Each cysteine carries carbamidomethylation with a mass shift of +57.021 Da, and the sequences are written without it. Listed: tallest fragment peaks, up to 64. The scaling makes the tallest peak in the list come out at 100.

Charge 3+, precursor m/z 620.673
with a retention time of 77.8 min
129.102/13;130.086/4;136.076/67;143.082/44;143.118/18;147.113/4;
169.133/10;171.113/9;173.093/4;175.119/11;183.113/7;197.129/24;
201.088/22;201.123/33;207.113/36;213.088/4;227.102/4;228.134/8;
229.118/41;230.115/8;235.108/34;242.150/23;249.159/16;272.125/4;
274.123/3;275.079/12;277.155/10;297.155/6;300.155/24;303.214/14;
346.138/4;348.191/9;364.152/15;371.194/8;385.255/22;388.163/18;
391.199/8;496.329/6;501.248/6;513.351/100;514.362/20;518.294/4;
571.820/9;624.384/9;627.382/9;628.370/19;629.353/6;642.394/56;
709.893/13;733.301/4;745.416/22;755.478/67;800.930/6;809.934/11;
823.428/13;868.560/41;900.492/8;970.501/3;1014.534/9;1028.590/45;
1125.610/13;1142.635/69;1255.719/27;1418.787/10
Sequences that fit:
1. AAVEAYLNCLLEPIRK - 99%
Intensity explained: 84%
Bond coverage: 13 of 15
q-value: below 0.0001
Observed mass: 1858.997 Da
Order taken from the database: P13-I14
Fragment matches: 513.351 y4; 1142.635 y9; 136.076 imm(Y); 755.478 y6; 642.394 y5; 1028.590 y8; 143.082 b2; 229.118 int. VE; 868.560 y7; 207.113 int. AY-CO; 235.108 int. AY; 201.123 int. VE-CO; 1255.719 y10; 300.155 int. AVE; 242.150 b3; 745.416 y12 2+; 201.088 int. EA; 143.118 int. AV-CO; 388.163 int. LNC; 249.159 int. YL-CO; 364.152 int. EAY; 303.214 y2; 709.893 y11 2+; 129.102 y1-H2O; 1125.610 y9-NH3; 275.079 int. NC; 809.934 y13 2+; 1418.787 y11; 277.155 int. YL; 571.820 y9 2+; 171.113 int. AV; 624.384 y5-H2O; 348.191 int. AYL; 371.194 b4; 228.134 int. LN; 391.199 int. YLN; 501.248 int. LNCL; 800.930 y13-H2O 2+; 496.329 y4-NH3; 147.113 y1; 130.086 y1-NH3; 346.138 int. EAY-H2O; 173.093 int. EA-CO; 227.102 int. EP; 274.123 int. CL

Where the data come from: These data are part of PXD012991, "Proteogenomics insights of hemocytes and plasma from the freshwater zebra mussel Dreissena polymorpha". The sample originates from Dreissena polymorpha. Proteolytic enzyme: trypsin. Spectra were acquired on Q Exactive.